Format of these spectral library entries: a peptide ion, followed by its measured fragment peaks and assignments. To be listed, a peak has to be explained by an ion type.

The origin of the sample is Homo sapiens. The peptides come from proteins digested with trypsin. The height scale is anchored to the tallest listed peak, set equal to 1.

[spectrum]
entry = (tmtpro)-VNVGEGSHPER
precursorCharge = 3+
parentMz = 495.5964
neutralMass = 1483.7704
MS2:
  158.092; 0.03 <y1-NH3>
  159.076; 0.02 <int(GE-CO)>
  175.118; 0.30 <y1>
  187.071; 0.05 <int(GE)>
  199.107; 0.03 <int(PE-CO)>
  227.102; 0.04 <int(PE)>
  269.639; 0.05 <y4 2+>
  282.119; 0.04 <int(GSH)>
  287.134; 0.02 <y2-NH3>
  304.161; 0.03 <y2>
  305.213; 0.14 <cleaved tag>
  341.666; 0.03 <y6 2+>
  376.287; 0.11 <a1>
  384.187; 0.13 <y3-NH3>
  401.213; 0.54 <y3>
  404.282; 0.41 <b1>
  490.330; 0.06 <a2>
  518.325; 1.00 <b2>
  521.245; 0.03 <y4-NH3>
  538.272; 0.10 <y4>
  589.398; 0.07 <a3>
  617.393; 0.10 <b3>
  625.304; 0.07 <y5>
  674.414; 0.16 <b4>
  682.325; 0.30 <y6>
  793.357; 0.05 <y7-H2O>
  803.457; 0.05 <b5>
  811.368; 0.13 <y7>
  850.378; 0.06 <y8-H2O>
  860.478; 0.05 <b6>
  868.389; 0.43 <y8>
  919.514; 0.03 <a7>
  929.498; 0.03 <b7-H2O>
  930.502; 0.03 <b7-H2O isotope>
  947.510; 0.05 <b7>
  967.457; 0.06 <y9>
  1064.481; 0.03 <y10-NH3>
  1065.476; 0.04 <y10-NH3 isotope>
  1081.500; 0.09 <y10>
  1082.503; 0.11 <y10 isotope>
Match probability: 99%

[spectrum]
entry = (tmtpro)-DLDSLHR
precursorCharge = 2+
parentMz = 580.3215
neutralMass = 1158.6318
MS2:
  110.071; 0.46 <H immonium>
  158.092; 0.09 <y1-NH3>
  175.118; 0.59 <y1>
  295.150; 0.20 <y2-NH3>
  305.213; 0.06 <cleaved tag>
  312.177; 0.13 <y2>
  338.181; 0.06 <int(SLH)>
  420.240; 0.15 <b1>
  425.261; 0.04 <y3>
  495.267; 0.06 <y4-NH3>
  512.293; 1.00 <y4>
  610.292; 0.04 <y5-NH3>
  627.318; 0.04 <y5>
  648.351; 0.30 <b3>
  707.389; 0.05 <a4>
  717.373; 0.07 <b4-H2O>
  723.378; 0.05 <y6-NH3>
  735.382; 0.31 <b4>
  740.403; 0.49 <y6>
  820.471; 0.09 <a5>
  830.456; 0.09 <b5-H2O>
  848.466; 0.15 <b5>
Match probability: 99%